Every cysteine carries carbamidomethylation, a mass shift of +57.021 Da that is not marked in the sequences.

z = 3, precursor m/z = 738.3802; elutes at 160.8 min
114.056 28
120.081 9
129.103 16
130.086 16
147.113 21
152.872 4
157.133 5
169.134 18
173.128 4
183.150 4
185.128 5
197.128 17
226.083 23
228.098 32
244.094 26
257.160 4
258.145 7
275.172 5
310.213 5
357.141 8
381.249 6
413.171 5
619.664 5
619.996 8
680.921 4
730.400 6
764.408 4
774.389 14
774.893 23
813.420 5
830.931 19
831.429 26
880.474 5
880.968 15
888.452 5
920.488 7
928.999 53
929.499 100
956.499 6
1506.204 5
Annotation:
114.056: b1
120.081: F immonium
129.103: y1-H2O
130.086: y1-NH3
147.113: y1
228.098: b2
257.160: y2-H2O
258.145: y2-NH3
275.172: y2
310.213: PVL internal
357.141: b3
381.249: PVLA internal
619.664: y17^3
619.996: y17^3 isotope
774.389: y14^2
774.893: y14^2 isotope
830.931: y15^2
831.429: y15^2 isotope
880.474: y16^2
920.488: y17-NH3^2
928.999: y17^2
929.499: y17^2 isotope
Rank 1: (+42.01)-ANEPVLAFTQGSPERDALQK (prob. 0.90)
Modified residues: acetylation on the N-terminus | Cleavages seen: 8 of 19

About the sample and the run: The sample was prepared from Homo sapiens. Conditions of this sample: method: Q Exactive, LC-MS/MS. Dissociation method: HCD.